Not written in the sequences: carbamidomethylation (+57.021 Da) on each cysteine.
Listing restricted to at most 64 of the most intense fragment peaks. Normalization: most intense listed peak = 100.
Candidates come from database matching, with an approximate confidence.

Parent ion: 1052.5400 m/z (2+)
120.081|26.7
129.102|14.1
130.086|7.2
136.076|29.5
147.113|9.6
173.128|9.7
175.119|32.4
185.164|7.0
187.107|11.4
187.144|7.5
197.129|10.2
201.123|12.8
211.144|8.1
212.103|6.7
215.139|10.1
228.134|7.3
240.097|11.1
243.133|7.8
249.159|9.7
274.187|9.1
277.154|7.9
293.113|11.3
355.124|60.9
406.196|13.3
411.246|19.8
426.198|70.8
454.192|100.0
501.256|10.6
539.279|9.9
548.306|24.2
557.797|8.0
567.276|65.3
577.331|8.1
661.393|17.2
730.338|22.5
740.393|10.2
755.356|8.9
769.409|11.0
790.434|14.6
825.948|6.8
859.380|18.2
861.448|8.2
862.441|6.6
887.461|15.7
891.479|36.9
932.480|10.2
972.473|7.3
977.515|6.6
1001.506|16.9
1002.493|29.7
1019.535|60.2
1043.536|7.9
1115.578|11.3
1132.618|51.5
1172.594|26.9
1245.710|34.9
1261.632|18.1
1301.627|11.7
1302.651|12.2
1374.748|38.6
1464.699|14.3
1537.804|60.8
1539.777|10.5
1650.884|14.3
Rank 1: (-17.03)-QQDVIYELIQTELHHVR
Posterior probability: 99%
PTMs: cyclisation to pyroglutamate on the N-terminus | Monoisotopic mass: 2103.0749 Da | Bonds covered: 15 of 16 | Neutral mass: 2103.065 Da
Peaks accounted for: 175.119 -> y1, 274.187 -> y2, 411.246 -> y3, 548.306 -> y4, 661.393 -> y5, 790.434 -> y6, 891.479 -> y7, 1019.535 -> y8, 1132.618 -> y9, 1245.710 -> y10, 1374.748 -> y11, 1537.804 -> y12, 769.409 -> y12^2, 1650.884 -> y13, 825.948 -> y13^2, 240.097 -> b2, 355.124 -> b3, 454.192 -> b4, 567.276 -> b5, 730.338 -> b6, 859.380 -> b7, 972.473 -> b8, 212.103 -> a2, 426.198 -> a4, 539.279 -> a5, 1043.536 -> precursor-H2O^2, 215.139 -> EL-CO internal, 243.133 -> EL internal, 249.159 -> IY-CO internal, 277.154 -> IY internal, 293.113 -> YE internal, 406.196 -> IYE internal, 136.076 -> Imm-Y

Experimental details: Source organism: Homo sapiens. Sample details: run type: fraction series; strain: HEK293; material: cells; dose: 250 µg peptide; fraction: 04. The digest was prepared with trypsin. The spectra were recorded with HCD fragmentation.